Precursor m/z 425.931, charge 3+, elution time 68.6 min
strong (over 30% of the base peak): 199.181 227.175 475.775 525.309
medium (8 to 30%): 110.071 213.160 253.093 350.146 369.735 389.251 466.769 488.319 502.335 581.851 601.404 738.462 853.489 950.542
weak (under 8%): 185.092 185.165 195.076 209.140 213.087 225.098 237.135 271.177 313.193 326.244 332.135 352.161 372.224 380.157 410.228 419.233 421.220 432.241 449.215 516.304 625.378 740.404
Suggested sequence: LLVPDHVITRL 99%
Calculated monoisotopic mass: 1274.7711 Da; Intensity explained: 92%; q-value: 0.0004; Stretches of unproven order: T9-L11
Peak labels: 110.07 Imm-H | 185.09 internal PD-CO | 185.17 internal LV-CO | 199.18 a2 | 209.14 internal HV-CO | 213.09 internal PD | 213.16 internal LV | 225.10 internal DH-CO | 227.18 b2 | 237.14 internal HV | 253.09 internal DH | 271.18 y2-NH3 | 326.24 b3 | 350.15 internal PDH | 352.16 internal DHV | 369.74 y6²⁺ | 372.22 y3-NH3 | 389.25 y3 | 449.22 internal VPDH | 466.77 y8-H2O²⁺ | 475.78 y8²⁺ | 502.34 y4 | 516.30 y9-H2O²⁺ | 525.31 y9²⁺ | 581.85 y10²⁺ | 601.40 y5 | 738.46 y6 | 853.49 y7 | 950.54 y8

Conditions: Sample organism: Homo sapiens. Sample conditions: run type: fraction series; strain: SK-N-MC expressing HLA-A*02:01; material: cells; health: Ewing sarcoma; treatment: interferon gamma; dose: 100 IU/mL; time: 24 h; extract: HLA class I peptides (bb7.2 immunoprecipitation); fraction: 6. These are peptides measured without any protease digest. The measurements used Orbitrap Fusion as the mass spectrometer and HCD for fragmentation.